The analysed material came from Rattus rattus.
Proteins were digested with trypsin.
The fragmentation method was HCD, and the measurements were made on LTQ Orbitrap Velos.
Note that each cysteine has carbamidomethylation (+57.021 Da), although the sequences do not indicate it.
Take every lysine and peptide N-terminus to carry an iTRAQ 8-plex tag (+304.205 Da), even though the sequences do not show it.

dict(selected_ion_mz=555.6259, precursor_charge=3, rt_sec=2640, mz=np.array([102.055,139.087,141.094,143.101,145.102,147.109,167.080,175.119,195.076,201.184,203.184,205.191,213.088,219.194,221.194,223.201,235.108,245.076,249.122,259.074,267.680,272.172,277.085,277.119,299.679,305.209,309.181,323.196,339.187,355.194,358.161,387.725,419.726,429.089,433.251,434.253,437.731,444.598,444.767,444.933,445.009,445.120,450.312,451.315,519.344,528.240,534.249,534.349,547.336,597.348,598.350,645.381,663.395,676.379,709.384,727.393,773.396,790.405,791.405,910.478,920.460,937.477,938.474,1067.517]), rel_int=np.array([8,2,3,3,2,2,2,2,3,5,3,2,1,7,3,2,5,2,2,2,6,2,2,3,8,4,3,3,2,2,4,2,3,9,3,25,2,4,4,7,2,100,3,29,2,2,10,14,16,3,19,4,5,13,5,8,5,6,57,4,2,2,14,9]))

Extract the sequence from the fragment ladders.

The precursor is at m/z 555.6259, its charge is 3+, and its neutral mass is 1663.856 Da.

The y series goes from the C-terminus, and its starting value is water plus a proton (19.018):
y1 451.315: +432.297 = K(+304.21)
y2 598.350: +147.035 = M(+15.99)
y3 727.393: +129.043 = E
Taking the last y ion from MH+ leaves 937.47 = an unassigned stretch

b series, read from the N-terminus, starting from a proton (1.007):
b1 434.253: +433.246 = E with the terminal +304.21
b2 547.336: +113.083 = L/I
b3 676.379: +129.043 = E
b4 791.405: +115.026 = D
b5 938.474: +147.069 = F
b6 1067.517: +129.043 = E
MH+ minus water minus the last b ion: 579.34 = possibly K(+304.21) + M(+15.99) (order not shown)

Spectrum assigned to ELEDFEM[+15.9949]K (calc. 1663.859 Da). These steps cannot tell L from I.

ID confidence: 0.99
Fragment ions: 451.315 (y1+) | 598.350 (y2+) | 299.679 (y2++) | 727.393 (y3+) | 437.731 (y4++) | 434.253 (b1+) | 547.336 (b2+) | 676.379 (b3+) | 791.405 (b4+) | 938.474 (b5+) | 1067.517 (b6+) | 534.349 (y2-CH4SO+) | 267.680 (y2-CH4SO++) | 663.395 (y3-CH4SO+) | 709.384 (y3-H2O+) | 355.194 (y3-H2O++) | 773.396 (b4-H2O+) | 920.460 (b5-H2O+) | 519.344 (a2+) | 910.478 (a5+) | 245.076 (internal-ED) | 249.122 (internal-FE-CO) | 259.074 (internal-EM[+15.9949]-H2O) | 277.085 (internal-EM[+15.9949]) | 277.119 (internal-FE) | 358.161 (internal-LED) | 102.055 (immonium E) | 305.209 (intact tag)